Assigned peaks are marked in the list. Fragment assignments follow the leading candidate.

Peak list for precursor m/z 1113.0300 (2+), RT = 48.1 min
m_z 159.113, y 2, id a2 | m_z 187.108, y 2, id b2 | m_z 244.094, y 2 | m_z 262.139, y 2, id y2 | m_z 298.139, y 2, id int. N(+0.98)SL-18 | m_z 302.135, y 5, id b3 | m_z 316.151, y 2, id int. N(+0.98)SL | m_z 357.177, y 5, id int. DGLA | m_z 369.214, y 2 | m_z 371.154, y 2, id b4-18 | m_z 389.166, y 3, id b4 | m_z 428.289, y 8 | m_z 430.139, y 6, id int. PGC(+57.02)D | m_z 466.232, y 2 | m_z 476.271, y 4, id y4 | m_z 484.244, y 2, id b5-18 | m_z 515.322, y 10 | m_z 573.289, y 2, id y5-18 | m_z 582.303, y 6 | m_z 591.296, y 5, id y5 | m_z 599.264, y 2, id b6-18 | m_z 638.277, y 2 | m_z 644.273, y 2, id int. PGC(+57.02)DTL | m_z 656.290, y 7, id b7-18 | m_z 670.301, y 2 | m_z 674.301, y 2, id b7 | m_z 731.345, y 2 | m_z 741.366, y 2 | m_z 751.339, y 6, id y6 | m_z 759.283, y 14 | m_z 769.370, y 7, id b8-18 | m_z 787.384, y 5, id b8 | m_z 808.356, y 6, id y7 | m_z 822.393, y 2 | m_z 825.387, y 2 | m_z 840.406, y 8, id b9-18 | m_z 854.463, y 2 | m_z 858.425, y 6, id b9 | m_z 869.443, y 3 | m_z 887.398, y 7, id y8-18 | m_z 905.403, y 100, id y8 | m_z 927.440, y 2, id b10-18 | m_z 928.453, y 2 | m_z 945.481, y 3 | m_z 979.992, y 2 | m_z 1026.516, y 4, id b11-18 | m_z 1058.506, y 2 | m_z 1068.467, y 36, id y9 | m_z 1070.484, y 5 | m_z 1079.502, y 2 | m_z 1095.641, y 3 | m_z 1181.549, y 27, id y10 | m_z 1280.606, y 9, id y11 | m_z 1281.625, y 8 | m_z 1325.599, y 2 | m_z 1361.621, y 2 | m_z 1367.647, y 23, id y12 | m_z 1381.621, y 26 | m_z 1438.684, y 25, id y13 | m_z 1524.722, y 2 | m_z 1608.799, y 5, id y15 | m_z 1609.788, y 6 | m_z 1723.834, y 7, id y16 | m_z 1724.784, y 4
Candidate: SVN(+0.98)SLDGLASVLYPGC(+57.02)DTLDK, highly likely, 90%
Modified residues: deamidation on N3 and carbamidomethylation on C16; Molecular formula: C95H153N23O36S; Calculated monoisotopic mass: 2224.0569 Da; Error: -5.2 ppm; Explained intensity: 72%; Bond coverage: 17 of 20; Protein match: Fatty acid CoA ligase Acsl3 (ACSL3, O95573); Species: Homo sapiens; Neutral mass: 2224.045 Da; Order not fixed by the main ion series: S1-V2, T18-L19, D20-K21

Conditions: Source species: Homo sapiens. Sample details: run type: fraction series; strain: Hep3B; material: cells; health: hepatocellular carcinoma; method: Q Exactive, data-dependent LC-MS/MS; fraction: fraction 8. Fragment ions were generated by HCD.